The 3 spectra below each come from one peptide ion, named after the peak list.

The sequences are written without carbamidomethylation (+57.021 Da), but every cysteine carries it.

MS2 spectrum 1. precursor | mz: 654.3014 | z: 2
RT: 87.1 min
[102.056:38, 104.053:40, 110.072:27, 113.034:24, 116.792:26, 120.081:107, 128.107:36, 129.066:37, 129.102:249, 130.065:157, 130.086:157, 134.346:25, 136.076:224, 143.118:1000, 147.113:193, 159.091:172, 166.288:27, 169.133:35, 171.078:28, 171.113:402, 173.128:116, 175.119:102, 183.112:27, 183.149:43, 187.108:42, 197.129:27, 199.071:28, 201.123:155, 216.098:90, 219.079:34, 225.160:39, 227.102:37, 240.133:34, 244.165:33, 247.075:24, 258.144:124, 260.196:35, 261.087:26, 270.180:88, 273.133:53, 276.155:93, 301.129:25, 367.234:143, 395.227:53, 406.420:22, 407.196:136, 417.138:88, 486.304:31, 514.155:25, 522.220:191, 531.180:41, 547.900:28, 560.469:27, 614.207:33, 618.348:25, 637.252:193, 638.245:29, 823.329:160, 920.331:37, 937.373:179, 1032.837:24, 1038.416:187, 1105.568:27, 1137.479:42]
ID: (carb)-IITNWDDMEK (confident)
Mods: carbamylation on the N-terminus; Elemental formula: C56H86N14O20S; Theoretical neutral mass: 1306.5864 Da; Mass error: +1.4 ppm
Interpreted peaks: 147.113 = y1; 276.155 = y2; 407.196 = y3; 522.220 = y4; 637.252 = y5; 823.329 = y6; 937.373 = y7; 1038.416 = y8; 270.180 = b2; 130.086 = y1-17; 258.144 = y2-18; 920.331 = y7-17; 129.102 = a1; 417.138 = int. WDD; 531.180 = int. NWDD; 102.056 = immonium E; 104.053 = immonium M; 159.091 = immonium W

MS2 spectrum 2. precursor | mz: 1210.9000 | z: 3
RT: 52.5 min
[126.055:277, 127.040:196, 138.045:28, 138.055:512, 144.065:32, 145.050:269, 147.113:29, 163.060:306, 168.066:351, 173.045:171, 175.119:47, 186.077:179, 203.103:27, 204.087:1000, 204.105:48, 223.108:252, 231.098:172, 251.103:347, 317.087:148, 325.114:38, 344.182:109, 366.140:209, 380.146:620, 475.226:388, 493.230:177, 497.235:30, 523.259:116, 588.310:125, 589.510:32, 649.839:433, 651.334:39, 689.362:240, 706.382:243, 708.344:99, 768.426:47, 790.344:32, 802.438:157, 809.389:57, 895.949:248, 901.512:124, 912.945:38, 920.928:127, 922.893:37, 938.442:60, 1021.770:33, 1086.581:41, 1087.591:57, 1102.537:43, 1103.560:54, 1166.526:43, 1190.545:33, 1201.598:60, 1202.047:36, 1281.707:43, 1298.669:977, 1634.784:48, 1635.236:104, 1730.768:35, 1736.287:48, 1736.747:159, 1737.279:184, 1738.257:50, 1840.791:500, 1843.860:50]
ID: (ac)-DFENEMATAASSSSLEKSYELPDGQVITIGNER (fairly confident)
Mods: acetylation on the N-terminus; Elemental formula: C153H240N40O60S; Theoretical neutral mass: 3629.6679 Da; Mass error: +2.8 ppm
Interpreted peaks: 175.119 = y1; 475.226 = y4; 588.310 = y5; 689.362 = y6; 802.438 = y7; 901.512 = y8; 1086.581 = y10; 1298.669 = y12; 649.839 = y12^2+; 706.382 = y13^2+; 895.949 = y16^2+; 1840.791 = b17; 380.146 = int. SYE; 493.230 = int. SYEL; 497.235 = int. PDGQV

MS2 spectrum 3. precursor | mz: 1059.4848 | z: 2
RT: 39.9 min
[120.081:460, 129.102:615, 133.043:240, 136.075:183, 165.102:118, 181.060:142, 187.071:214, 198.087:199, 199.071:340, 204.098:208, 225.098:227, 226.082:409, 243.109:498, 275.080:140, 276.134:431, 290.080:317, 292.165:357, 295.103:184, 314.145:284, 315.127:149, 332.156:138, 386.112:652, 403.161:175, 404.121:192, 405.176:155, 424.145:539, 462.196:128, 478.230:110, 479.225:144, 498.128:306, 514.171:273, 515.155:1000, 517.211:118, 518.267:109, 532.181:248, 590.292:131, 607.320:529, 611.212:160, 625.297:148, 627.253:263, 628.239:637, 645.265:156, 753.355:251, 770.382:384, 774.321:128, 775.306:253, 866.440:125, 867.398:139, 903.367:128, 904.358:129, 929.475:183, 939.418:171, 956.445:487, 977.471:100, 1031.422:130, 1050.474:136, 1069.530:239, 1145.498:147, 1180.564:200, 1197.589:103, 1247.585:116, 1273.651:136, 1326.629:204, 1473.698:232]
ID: QNCELFEQLGEYKFQNA (confident)
Mods: only the fixed ones; Elemental formula: C93H136N24O31S; Theoretical neutral mass: 2116.9524 Da; Mass error: +1.2 ppm
Interpreted peaks: 204.098 = y2; 332.156 = y3; 479.225 = y4; 607.320 = y5; 770.382 = y6; 956.445 = y8; 1069.530 = y9; 1197.589 = y10; 1326.629 = y11; 1473.698 = y12; 243.109 = b2; 532.181 = b4; 645.265 = b5; 187.071 = y2-17; 314.145 = y3-18; 315.127 = y3-17; 462.196 = y4-17; 590.292 = y5-17; 753.355 = y6-17; 939.418 = y8-17; 1180.564 = y10-17; 225.098 = b2-18; 226.082 = b2-17; 386.112 = b3-17; 514.171 = b4-18; 515.155 = b4-17; 627.253 = b5-18; 628.239 = b5-17; 774.321 = b6-18; 775.306 = b6-17; 903.367 = b7-18; 904.358 = b7-17; 1031.422 = b8-18; 1145.498 = b9-17; 1050.474 = precursor-18^2+; 275.080 = int. NC; 276.134 = int. FQ; 290.080 = int. CE; 292.165 = int. YK; 403.161 = int. CEL; 404.121 = int. NCE; 405.176 = int. FEQ; 478.230 = int. GEYK; 517.211 = int. NCEL; 120.081 = immonium F; 133.043 = immonium C(cam); 136.075 = immonium Y

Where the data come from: This one is from Homo sapiens. These are HCD spectra.